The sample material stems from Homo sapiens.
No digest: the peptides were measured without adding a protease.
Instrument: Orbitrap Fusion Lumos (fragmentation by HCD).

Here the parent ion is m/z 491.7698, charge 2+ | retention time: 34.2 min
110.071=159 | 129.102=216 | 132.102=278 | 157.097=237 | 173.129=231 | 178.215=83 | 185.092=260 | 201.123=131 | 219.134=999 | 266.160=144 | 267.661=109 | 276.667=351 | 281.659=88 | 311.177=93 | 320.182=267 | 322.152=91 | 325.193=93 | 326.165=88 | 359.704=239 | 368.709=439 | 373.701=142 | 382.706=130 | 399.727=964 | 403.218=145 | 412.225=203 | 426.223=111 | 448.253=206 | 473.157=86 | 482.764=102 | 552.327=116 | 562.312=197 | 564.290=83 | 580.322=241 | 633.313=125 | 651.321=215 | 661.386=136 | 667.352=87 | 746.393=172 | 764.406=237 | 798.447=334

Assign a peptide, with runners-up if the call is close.
SPHKNSISL - 0.99

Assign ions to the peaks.
* 219.134 = y2+
* 399.727 = y7++
* 798.447 = y7+
* 132.102 = y1+
* 185.092 = b2+
* 157.097 = a2+
* 764.406 = b7+
* 651.321 = b6+
* 448.253 = y8++
* 746.393 = b7-H2O+
* 110.071 = immonium H
* 266.160 = int(HK)
* 373.701 = b7-H2O++
* 661.386 = y6+
* 201.123 = y2-H2O+
* 382.706 = b7++
* 633.313 = b6-H2O+
* 426.223 = b8++
* 482.764 = precursor-H2O++
* 322.152 = b3+
* 326.165 = b6++
* 564.290 = b5+

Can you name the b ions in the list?
b2, b3, b5, b6, b7 and b8.

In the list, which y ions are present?
y1, y2, y6, y7 and y8.

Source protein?
Palmdelphin (PALMD, Q9NP74), residues 498 to 506.

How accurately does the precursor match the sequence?
Calculated m/z 491.7694 implies an error of +0.7 ppm.